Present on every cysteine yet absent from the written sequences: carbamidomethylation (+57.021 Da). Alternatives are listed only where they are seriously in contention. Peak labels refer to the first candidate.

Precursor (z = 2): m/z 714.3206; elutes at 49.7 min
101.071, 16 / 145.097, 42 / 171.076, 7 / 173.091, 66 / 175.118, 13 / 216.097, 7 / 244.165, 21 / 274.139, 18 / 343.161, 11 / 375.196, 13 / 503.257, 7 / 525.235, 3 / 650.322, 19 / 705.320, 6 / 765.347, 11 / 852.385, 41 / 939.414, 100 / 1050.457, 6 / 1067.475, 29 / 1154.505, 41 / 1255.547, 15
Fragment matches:
101.071,imm Q
145.097,a2
173.091,b2
175.118,y1
216.097,internal SQ
274.139,b3
343.161,b4-H2O
375.196,y3
503.257,y4
525.235,y9-H2O^2
650.322,y5
705.320,p-H2O^2
765.347,y6
852.385,y7
939.414,y8
1050.457,y9-NH3
1067.475,y9
1154.505,y10
1255.547,y11
Assignment: TATSQSSDFQAER
Confidence: high, 99%
Monoisotopic mass: 1426.6325 Da
Matched intensity: 94%
Protein's organism: Pseudomonas putida
Neutral mass: 1426.627 Da

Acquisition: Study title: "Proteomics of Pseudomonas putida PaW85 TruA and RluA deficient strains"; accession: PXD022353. Species sampled: Pseudomonas putida KT2440. Sample conditions: strain: PaW85 (KT2440 isogenic); material: whole cells; genotype: rluA deletion; medium: M9 glucose + casamino acids; time: mid-log phase. Proteins were proteolysed with trypsin. Source instrument: LTQ Orbitrap XL.